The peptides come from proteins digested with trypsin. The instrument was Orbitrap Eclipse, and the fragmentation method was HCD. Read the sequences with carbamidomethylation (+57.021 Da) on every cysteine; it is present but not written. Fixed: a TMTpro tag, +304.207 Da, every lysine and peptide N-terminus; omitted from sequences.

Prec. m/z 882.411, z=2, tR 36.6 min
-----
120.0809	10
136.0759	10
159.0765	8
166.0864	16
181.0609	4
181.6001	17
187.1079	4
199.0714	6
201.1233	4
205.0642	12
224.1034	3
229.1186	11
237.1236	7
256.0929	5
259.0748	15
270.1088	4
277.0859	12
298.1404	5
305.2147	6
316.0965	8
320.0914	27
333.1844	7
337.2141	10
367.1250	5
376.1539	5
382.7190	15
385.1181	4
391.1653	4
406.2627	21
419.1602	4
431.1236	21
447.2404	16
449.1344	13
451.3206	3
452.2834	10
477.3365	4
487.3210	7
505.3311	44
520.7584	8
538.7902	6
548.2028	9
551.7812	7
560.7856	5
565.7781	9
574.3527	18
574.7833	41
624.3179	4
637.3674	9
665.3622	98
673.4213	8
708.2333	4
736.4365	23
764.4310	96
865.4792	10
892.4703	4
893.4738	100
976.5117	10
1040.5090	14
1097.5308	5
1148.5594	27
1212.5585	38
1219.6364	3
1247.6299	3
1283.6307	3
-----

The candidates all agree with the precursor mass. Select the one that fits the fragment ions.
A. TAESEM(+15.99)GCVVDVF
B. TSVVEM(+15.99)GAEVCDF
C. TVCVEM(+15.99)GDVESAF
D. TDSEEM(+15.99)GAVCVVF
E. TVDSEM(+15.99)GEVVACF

Choose C, TVCVEM(+15.99)GDVESAF. The b and y ions that match come to 2 for A, 2 for B, 10 for C, 2 for D and 4 for E.

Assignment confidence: confident, 99%
Assigned peaks:
120.0809  Imm-F
159.0765  SA internal
166.0864  y1
201.1233  VE-CO internal
205.0642  M(+15.99)G internal
229.1186  VE internal
237.1236  y2
259.0748  EM(+15.99)-H2O internal
277.0859  EM(+15.99) internal
305.2147  whole tag
320.0914  M(+15.99)GD internal
376.1539  VEM(+15.99) internal
406.2627  b1
419.1602  M(+15.99)GDV internal
449.1344  EM(+15.99)GD internal
477.3365  a2
487.3210  b2-H2O
505.3311  b2
637.3674  a3
665.3622  b3
736.4365  a4
764.4310  b4
865.4792  a5
893.4738  b5
976.5117  b6-CH4SO
1040.5090  b6
1097.5308  b7
1148.5594  b8-CH4SO
1212.5585  b8
1247.6299  b9-CH4SO